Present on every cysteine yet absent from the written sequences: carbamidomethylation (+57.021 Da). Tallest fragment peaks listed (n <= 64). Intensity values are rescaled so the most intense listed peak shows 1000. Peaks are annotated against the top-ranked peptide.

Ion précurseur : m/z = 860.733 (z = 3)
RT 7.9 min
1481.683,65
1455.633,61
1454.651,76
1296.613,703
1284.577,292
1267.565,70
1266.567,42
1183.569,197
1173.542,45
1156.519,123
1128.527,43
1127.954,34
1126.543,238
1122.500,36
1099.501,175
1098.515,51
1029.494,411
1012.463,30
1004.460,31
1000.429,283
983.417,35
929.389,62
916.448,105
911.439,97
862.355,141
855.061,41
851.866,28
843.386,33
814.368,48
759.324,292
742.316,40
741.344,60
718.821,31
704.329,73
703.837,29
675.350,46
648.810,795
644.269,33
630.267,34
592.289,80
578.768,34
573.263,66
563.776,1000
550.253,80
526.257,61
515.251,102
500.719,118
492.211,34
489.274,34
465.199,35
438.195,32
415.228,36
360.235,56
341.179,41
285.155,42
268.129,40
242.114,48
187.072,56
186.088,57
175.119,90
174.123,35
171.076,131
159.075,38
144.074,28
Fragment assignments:
mz,ion
175.119,y1
360.235,y3
489.274,y4
675.350,y6
916.448,y9
1029.494,y10
515.251,y10++
1126.543,y11
563.776,y11++
1183.569,y12
592.289,y12++
1296.613,y13
648.810,y13++
1481.683,y15
741.344,y15++
911.439,y19++
1004.460,y21++
187.072,b2
573.263,b6
759.324,b8
929.389,b10
465.199,b10++
1000.429,b11
500.719,b11++
1099.501,b12
550.253,b12++
1156.519,b13
578.768,b13++
1284.577,b14
1454.651,b16
1012.463,y10-NH3
703.837,y14-H2O++
704.329,y14-NH3++
983.417,b11-NH3
492.211,b11-NH3++
1266.567,b14-H2O
1267.565,b14-NH3
718.821,b16-H2O++
159.075,a2
1128.527,a13
855.061,prec-NH3+++
171.076,internal P[Oxidation]G
186.088,internal GQ
242.114,internal QP[Oxidation]
268.129,internal P[Oxidation]GP
285.155,internal VGQ
341.179,internal P[Oxidation]GAV
438.195,internal P[Oxidation]GPP[Oxidation]G
526.257,internal P[Oxidation]GAVGQ
Best match: GESGNKGEP[Oxidation]GAVGQP[Oxidation]GPP[Oxidation]GPSGEEGKR (0.75)
Observed mass: 2579.177 Da

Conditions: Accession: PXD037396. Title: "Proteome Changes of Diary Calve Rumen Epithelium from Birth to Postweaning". The biological material was derived from Bos taurus. Sample details: strain: Holstein; material: rumen epithelium. Protein cleavage by trypsin. Instrument: Q Exactive HF (fragmentation by HCD).